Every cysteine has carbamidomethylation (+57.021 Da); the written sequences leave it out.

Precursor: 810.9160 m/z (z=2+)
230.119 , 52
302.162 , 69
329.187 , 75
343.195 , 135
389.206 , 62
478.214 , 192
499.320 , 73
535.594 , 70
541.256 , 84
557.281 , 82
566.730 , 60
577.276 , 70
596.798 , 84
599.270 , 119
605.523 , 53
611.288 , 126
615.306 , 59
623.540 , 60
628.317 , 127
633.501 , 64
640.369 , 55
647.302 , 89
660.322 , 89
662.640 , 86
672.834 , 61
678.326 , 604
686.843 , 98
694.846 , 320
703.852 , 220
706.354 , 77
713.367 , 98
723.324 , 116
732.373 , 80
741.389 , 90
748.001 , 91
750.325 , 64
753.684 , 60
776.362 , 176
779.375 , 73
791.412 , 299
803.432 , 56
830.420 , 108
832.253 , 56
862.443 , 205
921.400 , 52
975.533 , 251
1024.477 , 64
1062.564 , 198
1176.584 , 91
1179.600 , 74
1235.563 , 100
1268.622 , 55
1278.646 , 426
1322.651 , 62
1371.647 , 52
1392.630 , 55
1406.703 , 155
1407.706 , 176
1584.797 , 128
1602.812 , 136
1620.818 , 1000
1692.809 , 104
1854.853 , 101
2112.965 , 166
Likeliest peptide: TIQTDSLAITVDDTK [99%]
Mods: none | Formula: C68H117N17O28 | Monoisotopic mass: 1619.8254 Da | Precursor mass error: -4.9 ppm | Share of listed intensity explained: 55%
Interpreted peaks:
230.119 , 52 = ?
302.162 , 69 = ?
329.187 , 75 = ?
343.195 , 135 = b3
389.206 , 62 = ?
478.214 , 192 = y4
499.320 , 73 = ?
535.594 , 70 = ?
541.256 , 84 = b5-H2O
557.281 , 82 = ?
566.730 , 60 = ?
577.276 , 70 = y5
596.798 , 84 = ?
599.270 , 119 = ?
605.523 , 53 = ?
611.288 , 126 = ?
615.306 , 59 = ?
623.540 , 60 = ?
628.317 , 127 = ?
633.501 , 64 = ?
640.369 , 55 = ?
647.302 , 89 = ?
660.322 , 89 = y6-H2O
662.640 , 86 = ?
672.834 , 61 = ?
678.326 , 604 = y6
686.843 , 98 = ?
694.846 , 320 = y13-H2O++
703.852 , 220 = y13++
706.354 , 77 = ?
713.367 , 98 = ?
723.324 , 116 = ?
732.373 , 80 = ?
741.389 , 90 = b7-H2O
748.001 , 91 = ?
750.325 , 64 = ?
753.684 , 60 = ?
776.362 , 176 = ?
779.375 , 73 = ?
791.412 , 299 = y7
803.432 , 56 = ?
830.420 , 108 = b8
832.253 , 56 = ?
862.443 , 205 = y8
921.400 , 52 = ?
975.533 , 251 = y9
1024.477 , 64 = ?
1062.564 , 198 = y10
1176.584 , 91 = ?
1179.600 , 74 = ?
1235.563 , 100 = ?
1268.622 , 55 = ?
1278.646 , 426 = y12
1322.651 , 62 = ?
1371.647 , 52 = ?
1392.630 , 55 = ?
1406.703 , 155 = y13
1407.706 , 176 = y13 13C
1584.797 , 128 = ?
1602.812 , 136 = ?
1620.818 , 1000 = precursor
1692.809 , 104 = ?
1854.853 , 101 = ?
2112.965 , 166 = ?

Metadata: The proteins underwent trypsin digestion. Spectrometer: timsTOF Pro.